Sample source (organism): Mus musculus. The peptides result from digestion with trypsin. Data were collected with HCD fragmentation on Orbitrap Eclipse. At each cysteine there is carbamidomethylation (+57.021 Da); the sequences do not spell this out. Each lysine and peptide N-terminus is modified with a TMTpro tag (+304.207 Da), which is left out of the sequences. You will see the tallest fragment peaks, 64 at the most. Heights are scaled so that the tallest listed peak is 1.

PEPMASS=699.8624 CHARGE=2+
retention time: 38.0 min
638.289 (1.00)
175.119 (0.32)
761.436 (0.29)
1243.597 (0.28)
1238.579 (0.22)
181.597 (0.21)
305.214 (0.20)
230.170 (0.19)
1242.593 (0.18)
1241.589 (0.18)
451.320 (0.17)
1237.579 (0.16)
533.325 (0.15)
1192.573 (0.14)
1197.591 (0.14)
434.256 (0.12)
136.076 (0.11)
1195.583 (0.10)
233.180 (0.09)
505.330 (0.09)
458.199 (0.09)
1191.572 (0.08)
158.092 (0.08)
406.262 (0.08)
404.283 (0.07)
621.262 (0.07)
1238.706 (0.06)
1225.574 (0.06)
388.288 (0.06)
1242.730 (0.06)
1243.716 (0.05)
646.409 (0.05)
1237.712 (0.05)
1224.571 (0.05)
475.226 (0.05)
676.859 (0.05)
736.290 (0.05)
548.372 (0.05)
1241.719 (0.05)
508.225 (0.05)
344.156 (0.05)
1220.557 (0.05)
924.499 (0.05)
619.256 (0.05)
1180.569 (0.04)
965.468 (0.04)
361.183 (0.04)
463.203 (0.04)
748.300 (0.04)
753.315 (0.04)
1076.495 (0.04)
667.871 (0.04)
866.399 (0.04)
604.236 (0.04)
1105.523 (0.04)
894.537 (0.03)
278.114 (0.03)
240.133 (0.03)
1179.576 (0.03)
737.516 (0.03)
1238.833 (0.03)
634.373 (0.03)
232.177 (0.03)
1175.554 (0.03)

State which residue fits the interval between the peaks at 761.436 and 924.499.
The observed gap, 163.063, agrees with the residue mass of tyrosine (Y), 163.063.

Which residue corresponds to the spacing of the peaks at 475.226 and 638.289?
A residue mass of 163.063, that of tyrosine (Y), matches the observed gap of 163.063.

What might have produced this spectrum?
- T[Formyl]VIDYNGER: fairly high, 90%

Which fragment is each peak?
m/z 175.119: y1
m/z 361.183: y3
m/z 475.226: y4
m/z 638.289: y5
m/z 753.315: y6
m/z 866.399: y7
m/z 965.468: y8
m/z 434.256: b1
m/z 533.325: b2
m/z 646.409: b3
m/z 761.436: b4
m/z 924.499: b5
m/z 158.092: y1-NH3
m/z 344.156: y3-NH3
m/z 458.199: y4-NH3
m/z 621.262: y5-NH3
m/z 736.290: y6-NH3
m/z 406.262: a1
m/z 505.330: a2
m/z 278.114: int(YN)
m/z 136.076: Y immonium
m/z 305.214: cleaved tag

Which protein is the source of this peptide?
Protein disulfide-isomerase (P4hb, P09103), residues 455 to 463.